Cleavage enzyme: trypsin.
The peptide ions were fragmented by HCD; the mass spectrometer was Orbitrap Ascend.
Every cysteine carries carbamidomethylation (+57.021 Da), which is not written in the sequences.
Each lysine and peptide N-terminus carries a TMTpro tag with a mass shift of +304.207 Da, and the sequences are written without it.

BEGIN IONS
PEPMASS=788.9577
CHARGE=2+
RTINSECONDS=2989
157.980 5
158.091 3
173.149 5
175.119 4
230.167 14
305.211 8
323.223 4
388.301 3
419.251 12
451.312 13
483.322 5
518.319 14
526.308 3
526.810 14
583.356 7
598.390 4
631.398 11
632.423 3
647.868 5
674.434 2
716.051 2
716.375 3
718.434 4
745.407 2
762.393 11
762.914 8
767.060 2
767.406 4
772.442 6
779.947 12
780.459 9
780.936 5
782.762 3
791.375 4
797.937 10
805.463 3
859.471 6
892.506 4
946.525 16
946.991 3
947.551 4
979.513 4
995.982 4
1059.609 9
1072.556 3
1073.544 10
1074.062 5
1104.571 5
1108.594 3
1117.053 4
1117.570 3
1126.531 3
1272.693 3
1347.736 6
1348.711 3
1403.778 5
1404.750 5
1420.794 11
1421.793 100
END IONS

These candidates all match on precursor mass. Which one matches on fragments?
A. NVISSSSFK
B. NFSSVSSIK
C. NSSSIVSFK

The answer is A. b and y ions that find a matching peak: 11 for A, 2 for B and 4 for C.

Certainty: 0.99
Fragment ions: 451.312 is y1, 598.390 is y2, 772.442 is y4, 859.471 is y5, 1059.609 is y7, 419.251 is b1, 518.319 is b2, 631.398 is b3, 718.434 is b4, 805.463 is b5, 892.506 is b6, 979.513 is b7, 1108.594 is b8-H2O, 779.947 is precursor-H2O++, 305.211 is whole tag